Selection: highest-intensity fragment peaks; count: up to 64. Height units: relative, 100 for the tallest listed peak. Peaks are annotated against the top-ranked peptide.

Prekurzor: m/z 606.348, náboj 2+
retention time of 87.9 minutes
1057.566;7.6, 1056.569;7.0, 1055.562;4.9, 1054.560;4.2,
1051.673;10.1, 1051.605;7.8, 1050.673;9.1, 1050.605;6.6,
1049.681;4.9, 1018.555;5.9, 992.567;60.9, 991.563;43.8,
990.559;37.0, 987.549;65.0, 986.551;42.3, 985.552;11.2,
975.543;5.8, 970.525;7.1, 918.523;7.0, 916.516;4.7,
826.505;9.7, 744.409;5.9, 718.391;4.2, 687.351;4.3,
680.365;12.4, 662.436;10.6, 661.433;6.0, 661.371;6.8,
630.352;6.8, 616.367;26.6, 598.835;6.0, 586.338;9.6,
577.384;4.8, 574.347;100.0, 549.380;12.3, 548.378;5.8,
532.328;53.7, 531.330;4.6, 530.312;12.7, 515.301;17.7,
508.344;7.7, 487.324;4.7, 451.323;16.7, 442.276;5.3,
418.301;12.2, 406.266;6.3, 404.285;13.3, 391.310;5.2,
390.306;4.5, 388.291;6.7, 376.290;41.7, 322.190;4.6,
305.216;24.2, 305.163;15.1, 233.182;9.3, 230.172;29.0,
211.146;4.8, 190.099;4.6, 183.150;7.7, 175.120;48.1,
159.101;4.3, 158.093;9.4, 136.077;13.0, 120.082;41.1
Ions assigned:
- 175.120: y1
- 322.190: y2
- 532.328: y4
- 661.371: y5
- 404.285: b1
- 680.365: b3
- 158.093: y1-NH3
- 305.163: y2-NH3
- 515.301: y4-NH3
- 744.409: y6-CH4SO
- 487.324: b2-CH4SO
- 616.367: b3-CH4SO
- 826.505: b5-CH4SO
- 376.290: a1
- 574.347: p-CH4SO^2
- 120.082: imm(F)
- 305.216: intact tag
Proposed peptide: [TMTpro]-VM[Oxidation]EPLFR
Confidence: very high
Monoisotopic mass: 1210.6705 Da
Cleavages seen: 5 of 6
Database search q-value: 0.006
From protein: Serine/threonine-protein phosphatase 2A 56 kDa regulatory subunit (Ppp2r5d, Q7TNL5)

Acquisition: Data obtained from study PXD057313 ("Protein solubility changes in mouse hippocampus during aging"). The specimen is from Mus musculus. The study examines how protein solubility changes in the mouse hippocampus during aging, profiling soluble and insoluble protein fractions. Samples from different ages and fractions were labelled with 18-plex TMT, pooled, and fractionated by basic pH reverse phase chromatography, so each run holds all conditions. Experimental condition: run type: fraction series; material: hippocampus; fraction: 13. Peptides were generated by digestion with trypsin. Recorded with HCD fragmentation (instrument: Orbitrap Exploris 480).